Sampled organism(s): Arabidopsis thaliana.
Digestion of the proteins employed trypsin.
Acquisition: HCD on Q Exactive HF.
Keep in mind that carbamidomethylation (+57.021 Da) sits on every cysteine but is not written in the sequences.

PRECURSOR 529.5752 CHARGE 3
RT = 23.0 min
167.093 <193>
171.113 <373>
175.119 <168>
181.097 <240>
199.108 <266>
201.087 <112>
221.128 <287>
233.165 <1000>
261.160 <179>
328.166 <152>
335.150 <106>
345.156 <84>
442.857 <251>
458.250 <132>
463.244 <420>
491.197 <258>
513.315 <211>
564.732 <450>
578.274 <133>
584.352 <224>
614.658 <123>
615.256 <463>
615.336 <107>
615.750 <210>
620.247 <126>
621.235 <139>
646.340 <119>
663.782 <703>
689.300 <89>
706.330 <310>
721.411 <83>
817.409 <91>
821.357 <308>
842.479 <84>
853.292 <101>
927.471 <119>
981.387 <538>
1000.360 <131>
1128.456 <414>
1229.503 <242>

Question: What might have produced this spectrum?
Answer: IFPTFCDQN(deam)CRK
P(correct): 99%

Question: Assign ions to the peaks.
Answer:
ion	m/z
internal PT-CO	171.11
internal PT-H2O	181.10
internal PT	199.11
a2+	233.17
b2+	261.16
y5-NH3++	345.16
y10+++	442.86
y3+	463.24
y7++	491.20
y8++	564.73
y4+	578.27
y9++	615.26
internal PTFCD	621.24
y10++	663.78
y5-NH3+	689.30
y5+	706.33
y6+	821.36
y7+	981.39
y8+	1128.46
y9+	1229.50